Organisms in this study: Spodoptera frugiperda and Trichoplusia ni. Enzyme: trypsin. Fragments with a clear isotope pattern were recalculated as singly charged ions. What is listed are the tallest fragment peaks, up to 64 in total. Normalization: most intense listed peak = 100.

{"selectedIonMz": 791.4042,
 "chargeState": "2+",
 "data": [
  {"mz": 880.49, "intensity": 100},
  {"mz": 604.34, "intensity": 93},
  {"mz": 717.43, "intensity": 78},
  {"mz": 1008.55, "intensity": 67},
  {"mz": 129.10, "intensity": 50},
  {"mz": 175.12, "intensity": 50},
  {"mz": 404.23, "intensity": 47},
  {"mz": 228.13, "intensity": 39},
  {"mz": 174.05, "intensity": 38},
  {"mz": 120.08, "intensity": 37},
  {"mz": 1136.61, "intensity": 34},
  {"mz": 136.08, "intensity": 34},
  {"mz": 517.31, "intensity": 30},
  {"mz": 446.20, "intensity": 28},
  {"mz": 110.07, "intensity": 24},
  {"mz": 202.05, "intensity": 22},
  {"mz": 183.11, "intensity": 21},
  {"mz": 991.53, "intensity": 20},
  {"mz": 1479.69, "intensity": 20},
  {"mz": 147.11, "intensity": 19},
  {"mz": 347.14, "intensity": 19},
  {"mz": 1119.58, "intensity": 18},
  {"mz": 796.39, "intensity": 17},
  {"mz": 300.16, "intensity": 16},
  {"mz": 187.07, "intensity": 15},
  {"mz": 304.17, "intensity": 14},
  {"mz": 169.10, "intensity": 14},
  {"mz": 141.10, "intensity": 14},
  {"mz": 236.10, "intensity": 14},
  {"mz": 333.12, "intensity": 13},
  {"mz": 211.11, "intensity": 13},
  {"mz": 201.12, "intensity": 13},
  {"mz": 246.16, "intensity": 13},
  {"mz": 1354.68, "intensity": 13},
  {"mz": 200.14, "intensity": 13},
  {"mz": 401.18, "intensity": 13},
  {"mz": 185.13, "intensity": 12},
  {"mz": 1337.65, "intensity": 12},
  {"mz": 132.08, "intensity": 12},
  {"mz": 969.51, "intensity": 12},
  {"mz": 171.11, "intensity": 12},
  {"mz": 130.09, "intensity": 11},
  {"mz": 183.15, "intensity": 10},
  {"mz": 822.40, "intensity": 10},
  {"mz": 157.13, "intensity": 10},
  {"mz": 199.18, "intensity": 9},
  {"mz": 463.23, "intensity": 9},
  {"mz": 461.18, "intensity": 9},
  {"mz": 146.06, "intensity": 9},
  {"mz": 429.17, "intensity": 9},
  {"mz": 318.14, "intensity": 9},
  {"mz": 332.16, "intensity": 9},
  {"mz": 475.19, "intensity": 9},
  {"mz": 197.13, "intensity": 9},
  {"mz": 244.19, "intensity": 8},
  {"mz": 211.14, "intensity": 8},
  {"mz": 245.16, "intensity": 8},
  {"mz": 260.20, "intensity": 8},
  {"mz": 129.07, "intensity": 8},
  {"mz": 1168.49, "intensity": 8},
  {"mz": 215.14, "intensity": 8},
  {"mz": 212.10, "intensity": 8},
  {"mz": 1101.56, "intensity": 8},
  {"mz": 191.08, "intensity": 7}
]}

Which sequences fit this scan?
* LNW(+31.99)QQYLSLGTAR (90%)

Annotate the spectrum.
y1 175.12; y2 246.16; y4 404.23; y5 517.31; y6 604.34; y7 717.43; y8 880.49; y9 1008.55; y10 1136.61; y11 1354.68; b2 228.13; b3 446.20; y9-NH3 991.53; y10-NH3 1119.58; y11-NH3 1337.65; b2-NH3 211.11; b3-NH3 429.17; a2 200.14; int(LG) 171.11; int(LS-H2O) 183.11; int(LS) 201.12; int(NW(+31.99)) 333.12; int(W(+31.99)Q) 347.14; int(NW(+31.99)Q) 461.18; immonium Y 136.08

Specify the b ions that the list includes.
b2 and b3.